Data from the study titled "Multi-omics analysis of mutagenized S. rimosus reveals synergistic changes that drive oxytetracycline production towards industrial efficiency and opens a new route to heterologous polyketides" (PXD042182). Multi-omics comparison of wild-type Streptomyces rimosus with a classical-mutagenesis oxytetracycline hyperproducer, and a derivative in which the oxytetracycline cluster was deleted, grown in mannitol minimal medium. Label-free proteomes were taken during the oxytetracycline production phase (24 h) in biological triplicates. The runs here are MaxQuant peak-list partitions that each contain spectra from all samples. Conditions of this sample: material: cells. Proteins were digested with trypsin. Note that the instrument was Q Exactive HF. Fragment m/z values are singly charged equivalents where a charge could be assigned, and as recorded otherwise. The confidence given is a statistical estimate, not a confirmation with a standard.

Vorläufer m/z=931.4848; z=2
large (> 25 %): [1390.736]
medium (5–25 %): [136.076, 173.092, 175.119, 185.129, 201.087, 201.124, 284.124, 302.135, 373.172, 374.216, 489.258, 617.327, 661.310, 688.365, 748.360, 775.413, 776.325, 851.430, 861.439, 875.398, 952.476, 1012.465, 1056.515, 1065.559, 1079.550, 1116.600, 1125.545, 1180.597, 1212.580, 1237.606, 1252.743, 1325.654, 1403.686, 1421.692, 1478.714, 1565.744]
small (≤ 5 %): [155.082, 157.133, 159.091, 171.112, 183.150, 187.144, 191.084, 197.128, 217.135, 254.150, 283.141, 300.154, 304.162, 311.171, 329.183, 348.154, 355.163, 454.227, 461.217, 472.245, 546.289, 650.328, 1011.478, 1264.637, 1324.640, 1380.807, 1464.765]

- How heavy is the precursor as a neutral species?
  A neutral mass of 1860.955 Da follows from (m/z − 1.00728) × 2.

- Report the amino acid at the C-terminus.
  Arginine, written R.

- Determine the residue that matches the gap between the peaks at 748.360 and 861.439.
  The gap comes to 113.079. The residue that fits is leucine or isoleucine (L/I), residue mass 113.084.

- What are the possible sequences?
  ATEAVPITFALSTADAQR
Match confidence: 99%

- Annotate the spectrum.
  175.119,y1
374.216,y3
748.360,y7
861.439,y8
1079.550,y10
1180.597,y11
1390.736,y13
173.092,b2
302.135,b3
373.172,b4
472.245,b5
155.082,b2-H2O
284.124,b3-H2O
355.163,b4-H2O
454.227,b5-H2O
300.154,EAV internal

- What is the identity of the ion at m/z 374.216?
  The peak at m/z 374.216 is y3: the last 3 residues (AQR), charge 1+.